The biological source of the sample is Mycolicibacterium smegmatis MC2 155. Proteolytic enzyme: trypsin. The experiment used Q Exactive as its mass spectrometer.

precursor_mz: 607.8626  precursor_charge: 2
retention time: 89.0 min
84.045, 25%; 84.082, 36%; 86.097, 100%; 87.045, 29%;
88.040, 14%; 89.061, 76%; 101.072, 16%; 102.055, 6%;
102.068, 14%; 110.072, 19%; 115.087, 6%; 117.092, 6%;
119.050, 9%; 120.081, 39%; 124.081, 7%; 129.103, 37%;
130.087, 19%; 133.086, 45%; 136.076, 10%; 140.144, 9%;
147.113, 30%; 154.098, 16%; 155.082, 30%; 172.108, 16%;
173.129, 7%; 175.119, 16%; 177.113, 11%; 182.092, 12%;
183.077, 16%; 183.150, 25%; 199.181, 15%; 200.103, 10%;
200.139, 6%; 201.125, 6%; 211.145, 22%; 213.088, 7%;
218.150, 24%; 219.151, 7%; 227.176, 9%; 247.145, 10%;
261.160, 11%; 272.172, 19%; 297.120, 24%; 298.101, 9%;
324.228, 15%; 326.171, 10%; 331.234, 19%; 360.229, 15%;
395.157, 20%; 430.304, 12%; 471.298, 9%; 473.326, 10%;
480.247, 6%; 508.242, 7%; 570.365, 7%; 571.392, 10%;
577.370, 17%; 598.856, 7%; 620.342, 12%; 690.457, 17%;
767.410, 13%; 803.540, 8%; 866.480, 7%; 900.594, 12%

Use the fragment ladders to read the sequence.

Converting the precursor at m/z 607.8626 (2+) to neutral mass gives 1213.711 Da.

Here is the y series, read from the C-terminus and starting from water plus a proton (19.018):
y1 147.113: +128.095 = K
y2 218.150: +71.037 = A
y3 331.234: +113.084 = L/I
y4 430.304: +99.070 = V
y5 577.370: +147.066 = F
y6 690.457: +113.087 = L/I
y7 803.540: +113.083 = L/I
y8 900.594: +97.054 = P
How far from the last y ion to MH+? 314.12 = a gap, perhaps Q + W

Partial sequence: <gap 314.12>PLLFVLAK. Read L as L or I.

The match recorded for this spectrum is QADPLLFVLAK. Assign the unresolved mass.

Gap 314.12 -> QAD (314.123)
Whole peptide: calculated 1213.707 Da, measured 1213.711.

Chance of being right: 99%
Peak labels: 84.045 imm(Q-NH3); 84.082 imm(K-NH3); 86.097 imm(L/I); 88.040 imm(D); 101.072 a1; 120.081 imm(F); 129.103 y1-H2O; 130.087 y1-NH3; 147.113 y1; 172.108 a2; 182.092 b2-H2O; 183.077 b2-NH3; 183.150 int. PL-CO; 199.181 int. LL-CO; 200.103 b2; 200.139 y2-H2O; 201.125 y2-NH3; 211.145 int. PL; 213.088 int. DP; 218.150 y2; 219.151 int. FV-CO; 227.176 int. LL; 247.145 int. FV; 261.160 int. LF; 297.120 b3-H2O; 298.101 b3-NH3; 324.228 int. PLL; 326.171 int. DPL; 331.234 y3; 360.229 int. LFV; 395.157 b4-NH3; 430.304 y4; 471.298 int. PLLF; 508.242 b5-NH3; 570.365 int. PLLFV; 577.370 y5; 598.856 prec-H2O++; 620.342 b6-H2O; 690.457 y6; 767.410 b7-H2O; 803.540 y7; 866.480 b8-H2O; 900.594 y8